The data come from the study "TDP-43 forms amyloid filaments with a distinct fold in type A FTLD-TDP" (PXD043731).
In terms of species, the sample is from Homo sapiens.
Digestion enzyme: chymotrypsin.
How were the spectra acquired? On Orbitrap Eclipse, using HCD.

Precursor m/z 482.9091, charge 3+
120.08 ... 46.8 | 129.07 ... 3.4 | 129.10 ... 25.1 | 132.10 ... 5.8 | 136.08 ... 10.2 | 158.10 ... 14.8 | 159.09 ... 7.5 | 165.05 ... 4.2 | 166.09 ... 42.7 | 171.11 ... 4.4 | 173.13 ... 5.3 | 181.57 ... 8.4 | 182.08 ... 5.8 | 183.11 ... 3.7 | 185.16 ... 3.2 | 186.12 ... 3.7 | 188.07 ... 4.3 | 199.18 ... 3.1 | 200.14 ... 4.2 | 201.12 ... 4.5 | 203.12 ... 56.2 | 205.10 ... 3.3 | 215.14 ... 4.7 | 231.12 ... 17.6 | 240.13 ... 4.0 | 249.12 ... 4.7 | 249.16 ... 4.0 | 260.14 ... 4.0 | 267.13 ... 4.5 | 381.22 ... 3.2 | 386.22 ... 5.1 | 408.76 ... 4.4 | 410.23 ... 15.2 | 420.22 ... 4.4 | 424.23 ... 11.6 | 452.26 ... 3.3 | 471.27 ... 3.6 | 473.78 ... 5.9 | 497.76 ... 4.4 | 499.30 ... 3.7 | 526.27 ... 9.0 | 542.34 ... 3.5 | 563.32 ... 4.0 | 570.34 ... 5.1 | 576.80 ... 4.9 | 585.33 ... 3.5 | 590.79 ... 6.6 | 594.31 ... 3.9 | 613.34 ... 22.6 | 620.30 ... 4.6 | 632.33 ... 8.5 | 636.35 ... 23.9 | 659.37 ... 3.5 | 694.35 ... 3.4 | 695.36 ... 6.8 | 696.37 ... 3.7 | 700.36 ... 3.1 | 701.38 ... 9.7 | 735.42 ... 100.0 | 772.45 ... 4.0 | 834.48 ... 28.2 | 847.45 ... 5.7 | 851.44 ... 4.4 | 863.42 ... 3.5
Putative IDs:
1. RQTLNPHFGETF	99%
Modified residues: none | Calculated mass: 1445.7052 Da | Error: +0.2 ppm | Backbone bonds with an ion: 8 of 11 | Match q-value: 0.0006 | Protein match: Synaptotagmin-5 (SYT5, O00445) | Residues: 166-177 | Protein's organism: Homo sapiens | Precursor neutral mass: 1445.705 Da | Residues the ladder does not order: R1-T3, P6-H7
Peak labels: 120.08 (immonium F) | 166.09 (y1) | 249.12 (y2-H2O) | 267.13 (y2) | 386.22 (b3) | 424.23 (b7++) | 497.76 (b8++) | 499.30 (b4) | 526.27 (b9++) | 590.79 (b10++) | 613.34 (b5) | 847.45 (b7)